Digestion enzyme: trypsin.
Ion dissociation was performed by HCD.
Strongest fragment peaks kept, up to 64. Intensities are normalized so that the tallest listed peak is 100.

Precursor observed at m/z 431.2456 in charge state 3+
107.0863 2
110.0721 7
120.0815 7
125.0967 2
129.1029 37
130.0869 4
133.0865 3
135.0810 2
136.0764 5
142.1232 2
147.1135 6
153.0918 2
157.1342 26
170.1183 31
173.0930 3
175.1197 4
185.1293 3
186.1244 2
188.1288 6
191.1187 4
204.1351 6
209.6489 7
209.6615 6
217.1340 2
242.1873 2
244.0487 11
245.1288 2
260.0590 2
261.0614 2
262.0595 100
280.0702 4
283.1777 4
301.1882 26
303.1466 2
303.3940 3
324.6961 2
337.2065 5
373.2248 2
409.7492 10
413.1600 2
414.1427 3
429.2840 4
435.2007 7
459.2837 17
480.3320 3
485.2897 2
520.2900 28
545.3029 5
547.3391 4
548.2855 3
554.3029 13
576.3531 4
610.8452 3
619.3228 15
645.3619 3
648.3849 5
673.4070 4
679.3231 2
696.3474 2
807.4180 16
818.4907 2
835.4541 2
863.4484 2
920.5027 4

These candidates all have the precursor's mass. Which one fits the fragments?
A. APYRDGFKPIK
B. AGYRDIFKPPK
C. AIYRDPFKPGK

C fits best. Matched b and y ions: 2 for A, 2 for B and 12 for C.

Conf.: high, 99%
Fragment assignments: Imm-F (120.0815), y_1-H2O (129.1029), y_1-NH3 (130.0869), Imm-Y (136.0764), y_1 (147.1135), a_2 (157.1342), b_2 (185.1293), y_2-H2O (186.1244), y_2 (204.1351), y_3-H2O (283.1777), y_3 (301.1882), y_6++ (337.2065), internal-PFK (373.2248), y_4 (429.2840), internal-YRD (435.2007), y_9-H2O++ (545.3029), internal-IYRD (548.2855), y_9++ (554.3029), y_5 (576.3531), y_10++ (610.8452), b_5 (619.3228), y_6 (673.4070), a_7 (835.4541), b_7 (863.4484)